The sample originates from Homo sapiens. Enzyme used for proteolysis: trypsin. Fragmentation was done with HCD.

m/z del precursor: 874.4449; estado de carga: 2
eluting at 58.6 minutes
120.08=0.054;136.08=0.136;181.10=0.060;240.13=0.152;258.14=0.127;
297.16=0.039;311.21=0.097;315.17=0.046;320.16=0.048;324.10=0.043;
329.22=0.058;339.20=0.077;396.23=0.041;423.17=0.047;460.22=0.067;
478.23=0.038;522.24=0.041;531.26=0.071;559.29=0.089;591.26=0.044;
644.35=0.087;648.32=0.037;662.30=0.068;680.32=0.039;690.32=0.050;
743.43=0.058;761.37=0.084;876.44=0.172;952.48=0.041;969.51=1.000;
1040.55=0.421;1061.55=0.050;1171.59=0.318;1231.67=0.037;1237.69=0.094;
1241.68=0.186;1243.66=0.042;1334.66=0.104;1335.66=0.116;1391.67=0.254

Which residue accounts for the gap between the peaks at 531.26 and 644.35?
A difference of 113.09 is observed; it matches leucine or isoleucine (L/I), residue mass 113.08.

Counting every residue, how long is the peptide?
16 residues in total.

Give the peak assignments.
136.08 Y immonium, 240.13 b3-H2O, 258.14 b3, 315.17 internal GTVG, 320.16 internal VGY, 339.20 b4-H2O, 396.23 b5-H2O, 423.17 internal GYMA, 531.26 y4, 559.29 b6-H2O, 644.35 y5, 690.32 b7-H2O, 761.37 b8-H2O, 952.48 y8-NH3, 969.51 y8, 1040.55 y9, 1171.59 y10, 1334.66 y11, 1335.66 y11 13C, 1391.67 y12

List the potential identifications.
VGTVGYMAPEVLNNQR
Assignment confidence: high, 99%

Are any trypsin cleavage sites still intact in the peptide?
The peptide contains none.

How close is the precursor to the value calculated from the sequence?
Expected m/z 874.4434; deviation +1.7 ppm.

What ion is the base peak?
For m/z 969.51, the assignment is y8: the last 8 residues (PEVLNNQR), charge 1+.